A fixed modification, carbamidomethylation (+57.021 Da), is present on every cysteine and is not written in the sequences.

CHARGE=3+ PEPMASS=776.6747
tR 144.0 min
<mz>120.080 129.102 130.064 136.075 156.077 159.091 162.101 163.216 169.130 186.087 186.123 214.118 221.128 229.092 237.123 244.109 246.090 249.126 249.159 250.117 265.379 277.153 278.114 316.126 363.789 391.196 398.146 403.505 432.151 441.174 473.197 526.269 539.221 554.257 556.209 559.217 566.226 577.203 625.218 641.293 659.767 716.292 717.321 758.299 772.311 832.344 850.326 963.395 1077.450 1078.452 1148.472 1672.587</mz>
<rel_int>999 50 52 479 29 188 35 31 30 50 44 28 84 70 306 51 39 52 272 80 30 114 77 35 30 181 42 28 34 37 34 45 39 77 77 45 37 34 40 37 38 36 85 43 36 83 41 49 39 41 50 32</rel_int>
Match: YINYYDMNAANVGWNNSTFA (prob. 0.90)
Elemental formula: C105H142N26O33S
Intensity explained: 76%
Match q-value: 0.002
From protein: Macrophage migration inhibitory factor (MIF, P14174)
Position in protein: 96-115
Observed mass: 2327.002 Da
Peak labels:
Imm-F: 120.080
Imm-Y: 136.075
y2: 237.123
a2: 249.159
Imm-W: 159.091
b3: 391.196
b2: 277.153
b5: 717.321
b6: 832.344
internal NY-CO: 250.117
internal NY: 278.114
b4: 554.257
internal NN: 229.092
internal GW: 244.109
internal NA: 186.087
b9: 1148.472
b7: 963.395
internal NV-CO: 186.123
b8 iso1: 1078.452
internal MN: 246.090
b8: 1077.450
internal NYY: 441.174
internal NNS: 316.126
internal DMNA: 432.151
internal NV: 214.118

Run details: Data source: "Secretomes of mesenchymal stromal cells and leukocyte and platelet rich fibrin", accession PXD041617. The sample under study is from Homo sapiens. Sample conditions: material: L-PRF conditioned medium; extract: conditioned medium, 3 kDa ultrafiltration. Protease: trypsin. Instrument and fragmentation method: LTQ Orbitrap Elite, HCD.